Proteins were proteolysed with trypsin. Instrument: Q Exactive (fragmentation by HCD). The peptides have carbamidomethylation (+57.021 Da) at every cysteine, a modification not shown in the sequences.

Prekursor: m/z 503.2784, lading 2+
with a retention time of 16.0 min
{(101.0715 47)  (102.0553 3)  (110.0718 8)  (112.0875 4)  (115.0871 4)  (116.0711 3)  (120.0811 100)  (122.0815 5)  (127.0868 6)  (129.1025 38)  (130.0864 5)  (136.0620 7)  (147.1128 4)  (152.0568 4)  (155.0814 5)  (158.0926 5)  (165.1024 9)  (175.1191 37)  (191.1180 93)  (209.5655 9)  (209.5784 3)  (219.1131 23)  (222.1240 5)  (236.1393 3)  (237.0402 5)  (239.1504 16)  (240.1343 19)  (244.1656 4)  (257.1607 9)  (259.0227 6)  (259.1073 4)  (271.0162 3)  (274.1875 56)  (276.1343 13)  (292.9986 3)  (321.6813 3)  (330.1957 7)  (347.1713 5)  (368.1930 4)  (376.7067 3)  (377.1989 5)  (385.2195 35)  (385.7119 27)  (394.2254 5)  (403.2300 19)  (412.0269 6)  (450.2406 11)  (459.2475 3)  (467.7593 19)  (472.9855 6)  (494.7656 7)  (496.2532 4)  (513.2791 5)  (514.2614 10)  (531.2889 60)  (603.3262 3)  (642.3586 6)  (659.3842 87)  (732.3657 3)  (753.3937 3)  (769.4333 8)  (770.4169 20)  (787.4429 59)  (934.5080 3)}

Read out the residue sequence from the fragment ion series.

For the precursor at m/z 503.2784 in charge state 2+, the neutral mass is 1004.542 Da.

y series | from C-terminus | start H2O + H+ (19.018):
y1 175.1191: +156.1013 = R
y2 274.1875: +99.0684 = V
y3 403.2300: +129.0425 = E
y4 531.2889: +128.0589 = Q
y5 659.3842: +128.0953 = K
y6 787.4429: +128.0587 = Q
y7 934.5080: +147.0651 = F
Last y -> MH+ (whole peptide): 71.04 = A

b series | from N-terminus | start H+ (1.007):
b2 219.1131: +218.1058 = a gap that may be A + F (this step gives no order)
b3 347.1713: +128.0582 = Q
b5 603.3262: +256.1549 = a gap that may be K + Q (this step gives no order)
b6 732.3657: +129.0395 = E
The whole peptide (MH+ - H2O) lies 255.17 above the last b ion, matching a gap that may be R + V (this step gives no order)

The match is AFQKQEVR (calculated mass 1004.540 Da).

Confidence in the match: 99%
Identified fragments: 101.0715 (imm Q), 102.0553 (imm E), 112.0875 (imm R-NH3), 120.0811 (imm F), 158.0926 (y1-NH3+), 175.1191 (y1+), 191.1180 (a2+), 219.1131 (b2+), 257.1607 (y2-NH3+), 274.1875 (y2+), 276.1343 (FQ internal), 321.6813 (y5-NH3++), 330.1957 (y5++), 347.1713 (b3+), 385.2195 (y3-H2O+), 385.7119 (y6-NH3++), 394.2254 (y6++), 403.2300 (y3+), 459.2475 (y7-NH3++), 467.7593 (y7++), 494.7656 (prec-NH3++), 513.2791 (y4-H2O+), 514.2614 (y4-NH3+), 531.2889 (y4+), 603.3262 (b5+), 642.3586 (y5-NH3+), 659.3842 (y5+), 732.3657 (b6+), 769.4333 (y6-H2O+), 770.4169 (y6-NH3+), 787.4429 (y6+), 934.5080 (y7+)